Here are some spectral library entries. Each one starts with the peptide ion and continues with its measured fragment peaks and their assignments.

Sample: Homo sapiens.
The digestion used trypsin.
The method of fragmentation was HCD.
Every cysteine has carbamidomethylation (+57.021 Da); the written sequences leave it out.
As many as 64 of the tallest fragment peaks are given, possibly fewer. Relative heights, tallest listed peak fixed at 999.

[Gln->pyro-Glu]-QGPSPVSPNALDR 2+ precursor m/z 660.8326
157.098 132 <int. PS-CO>
167.019 20
167.082 51 <int. PS-H2O>
169.134 314 <int. PV-CO>
175.120 118 <y1>
185.093 42 <int. PS>
187.108 14 <int. VS>
197.129 82 <int. PV>
266.151 84 <int. SPV-H2O>
282.145 20 <int. PSP>
283.105 21
284.161 134 <int. SPV>
290.147 54 <y2>
301.114 18
325.152 82 <a4>
335.136 260 <b4-H2O>
353.147 169 <b4>
353.215 11
381.214 24 <int. PSPV>
403.231 55 <y3>
404.193 94
422.204 19 <a5>
432.189 258 <b5-H2O>
450.200 193 <b5>
468.246 21 <int. PSPVS>
474.268 24 <y4>
475.761 15 <y9-H2O^2+>
484.765 46 <y9^2+>
503.263 47
521.274 232 <a6>
531.259 31 <b6-H2O>
549.269 161 <b6>
588.314 24 <y5>
618.290 76 <b7-H2O>
630.756 24
633.310 16
636.300 74 <b7>
639.761 13
668.344 15 <y6-NH3>
685.365 506 <y6>
754.389 18 <y7-H2O>
755.379 24
772.397 999 <y7>
871.469 71 <y8>
873.469 15
906.461 57
968.519 195 <y9>
Estimated confidence: secure, 99%

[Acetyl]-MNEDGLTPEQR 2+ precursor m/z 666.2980
101.071 70 <imm Q>
102.055 107 <imm E>
104.053 181 <imm M>
110.071 121
116.071 37
120.081 88
129.102 150
136.075 140
146.063 310 <a1>
147.112 41
157.096 143
167.081 69
174.058 510 <b1>
175.119 308 <y1>
185.055 72
185.092 167
187.107 67
199.071 79
201.123 177
216.098 137 <int. NE-CO>
225.043 65
226.082 236 <int. NE-H2O>
226.117 39
227.065 70
239.095 78
244.093 408 <int. NE>
262.151 365
268.128 34
288.101 299 <b2>
296.122 124
299.061 35
303.177 369 <y2>
314.133 77
355.069 112
355.162 36 <int. PEQ>
359.027 400
359.118 207 <int. NED>
377.176 36
387.183 67
397.171 114
399.113 35
415.181 76 <int. EDGL>
416.141 160 <int. NEDG>
506.217 77
512.242 102 <y4-NH3>
529.272 999 <y4>
532.170 86 <b4>
559.767 36
586.292 120
589.194 124 <b5>
605.287 193
630.322 492 <y5>
641.369 67
704.353 130
743.400 87 <y6>
800.424 436 <y7>
805.405 205
897.437 37 <y8-H2O>
915.451 374 <y8>
934.450 189
1021.481 242
1026.464 34
1044.483 77
1118.541 140
Estimated confidence: secure, 99%